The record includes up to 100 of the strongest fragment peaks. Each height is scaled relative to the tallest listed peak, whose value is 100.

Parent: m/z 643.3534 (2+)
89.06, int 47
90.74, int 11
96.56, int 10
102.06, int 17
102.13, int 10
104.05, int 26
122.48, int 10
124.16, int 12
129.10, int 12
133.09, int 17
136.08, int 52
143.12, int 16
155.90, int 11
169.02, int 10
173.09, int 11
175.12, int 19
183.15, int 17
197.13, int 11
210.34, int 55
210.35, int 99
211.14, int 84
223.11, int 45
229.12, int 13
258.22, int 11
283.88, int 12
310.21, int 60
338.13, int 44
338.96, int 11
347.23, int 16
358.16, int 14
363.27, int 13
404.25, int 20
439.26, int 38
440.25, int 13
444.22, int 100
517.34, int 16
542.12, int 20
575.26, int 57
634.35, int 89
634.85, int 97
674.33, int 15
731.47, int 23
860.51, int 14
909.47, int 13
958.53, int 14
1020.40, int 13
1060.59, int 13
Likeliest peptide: QPEAETLLGSIK, probability 99%
Formula: C56H96N14O20; Monoisotopic mass: 1284.6925 Da; Share of listed intensity explained: 27%; Bond coverage: 6 of 11; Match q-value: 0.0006; Observed mass: 1284.692 Da
Fragment assignments: 102.06 imm(E), 129.10 y1-18, 338.13 b3-17, 347.23 y3, 404.25 y4, 517.34 y5, 634.35 parent-18^2, 634.85 parent-18^2 isotope, 731.47 y7, 860.51 y8, 1060.59 y10

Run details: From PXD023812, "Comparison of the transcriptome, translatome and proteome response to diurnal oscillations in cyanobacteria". Sample: Synechocystis sp. PCC 6803 substr. GT-I. Conditions of this sample: strain: PCC 6803 substrain GT-I; material: cells; medium: BG-11; setting: turbidostat photobioreactor, artificial day-night light regime, 7% CO2. Proteolysis: trypsin. Instrument: Q Exactive HF, HCD.